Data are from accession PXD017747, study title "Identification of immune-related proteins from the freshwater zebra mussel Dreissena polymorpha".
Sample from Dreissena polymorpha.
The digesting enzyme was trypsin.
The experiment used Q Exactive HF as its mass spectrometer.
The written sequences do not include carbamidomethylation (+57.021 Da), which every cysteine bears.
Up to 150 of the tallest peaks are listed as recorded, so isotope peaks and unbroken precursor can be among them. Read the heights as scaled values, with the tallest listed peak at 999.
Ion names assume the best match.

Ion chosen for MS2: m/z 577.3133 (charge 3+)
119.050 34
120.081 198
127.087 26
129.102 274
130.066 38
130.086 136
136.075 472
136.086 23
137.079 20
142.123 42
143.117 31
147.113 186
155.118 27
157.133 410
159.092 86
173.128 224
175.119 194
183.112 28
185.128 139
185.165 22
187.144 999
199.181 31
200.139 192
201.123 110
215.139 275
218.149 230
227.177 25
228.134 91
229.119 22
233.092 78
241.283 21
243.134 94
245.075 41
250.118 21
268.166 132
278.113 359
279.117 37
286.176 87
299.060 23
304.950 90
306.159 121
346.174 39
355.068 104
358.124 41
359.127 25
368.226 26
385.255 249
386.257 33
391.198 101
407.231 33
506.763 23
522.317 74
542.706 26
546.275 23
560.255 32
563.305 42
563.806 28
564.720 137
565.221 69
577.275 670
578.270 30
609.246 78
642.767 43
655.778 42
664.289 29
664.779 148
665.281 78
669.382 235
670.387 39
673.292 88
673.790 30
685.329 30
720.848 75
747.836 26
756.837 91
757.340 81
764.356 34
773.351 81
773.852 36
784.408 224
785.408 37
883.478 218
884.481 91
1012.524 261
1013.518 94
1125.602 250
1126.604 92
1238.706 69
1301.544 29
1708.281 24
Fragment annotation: 187.144 [a(2)+] | 136.075 [imm Y] | 278.113 [int. YN] | 215.139 [b(2)+] | 1012.524 [y(8)+] | 1125.602 [y(9)+] | 385.255 [y(3)+] | 669.382 [y(5)+] | 784.408 [y(6)+] | 883.478 [y(7)+] | 120.081 [imm F] | 175.119 [y(1)+] | 200.139 [int. NI-CO] | 201.123 [int. EV-CO] | 391.198 [int. LYN] | 243.134 [int. LE] | 1126.604 [y(9)+ M+1] | 884.481 [y(7)+ M+1] | 228.134 [int. NI] | 522.317 [y(4)+] | 563.305 [y(9)++] | 670.387 [y(5)+ M+1] | 785.408 [y(6)+ M+1] | 279.117 [int. YN M+1] | 386.257 [y(3)+ M+1] | 199.181 [int. IL-CO] | 563.806 [y(9)++ M+1] | 368.226 [y(3)-NH3+] | 227.177 [int. IL] | 506.763 [y(8)++] | 229.119 [int. EV] | 250.118 [int. YN-CO] | 137.079 [imm Y M+1]
Hits:
* TLYNILEVDFHPLR: 0.99
Calculated mass: 1728.9199 Da
Matched intensity: 51%
Backbone bonds with an ion: 9 of 13
Protein: Eukaryotic translation initiation factor 3 subunit A (DPMN_164992, A0A9D4EW33)
Position in protein: 389-402
Species: Dreissena polymorpha
Residues whose order the peaks leave open: T1-L2, Y3-I5, P12-L13